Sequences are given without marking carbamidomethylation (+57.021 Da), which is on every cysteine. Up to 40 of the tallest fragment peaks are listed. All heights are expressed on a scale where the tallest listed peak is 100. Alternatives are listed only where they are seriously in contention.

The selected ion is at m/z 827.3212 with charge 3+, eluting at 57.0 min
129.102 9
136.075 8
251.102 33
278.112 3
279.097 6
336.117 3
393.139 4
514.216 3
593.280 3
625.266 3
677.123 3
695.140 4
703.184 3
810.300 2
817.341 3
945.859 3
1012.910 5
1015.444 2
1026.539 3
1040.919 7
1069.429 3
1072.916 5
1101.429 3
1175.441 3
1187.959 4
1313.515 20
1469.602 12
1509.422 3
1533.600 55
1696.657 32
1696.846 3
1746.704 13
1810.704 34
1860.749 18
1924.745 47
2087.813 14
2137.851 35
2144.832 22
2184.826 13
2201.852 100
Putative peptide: DYGGYNNYGYGNDGFDDRM[Oxidation]RD
Match confidence: 99%
Mods: oxidation on M19; Formula: C104H138N30O40S; Calculated mass: 2478.9407 Da; Explained intensity: 90%; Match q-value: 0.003; Precursor neutral mass: 2478.942 Da
Matched peaks: Imm-Y at 136.075; a2 at 251.102; internal YN at 278.112; b2 at 279.097; b3 at 336.117; b4 at 393.139; y8^2 at 514.216; y4 at 593.280; y18-64^2 at 1040.919; y19-64^2 at 1069.429; y18^2 at 1072.916; y19^2 at 1101.429; y11 at 1313.515; y13-64 at 1469.602; y13 at 1533.600; y14 at 1696.657; y15-64 at 1746.704; y15 at 1810.704; y16-64 at 1860.749; y16 at 1924.745; y17 at 2087.813; y19-64 at 2137.851; y18 at 2144.832; y19-17 at 2184.826; y19 at 2201.852

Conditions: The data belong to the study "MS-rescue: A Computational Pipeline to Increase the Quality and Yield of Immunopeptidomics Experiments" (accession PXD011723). Sample from Homo sapiens. Digestion protocol: none (no protease). Spectra from Orbitrap Fusion Lumos.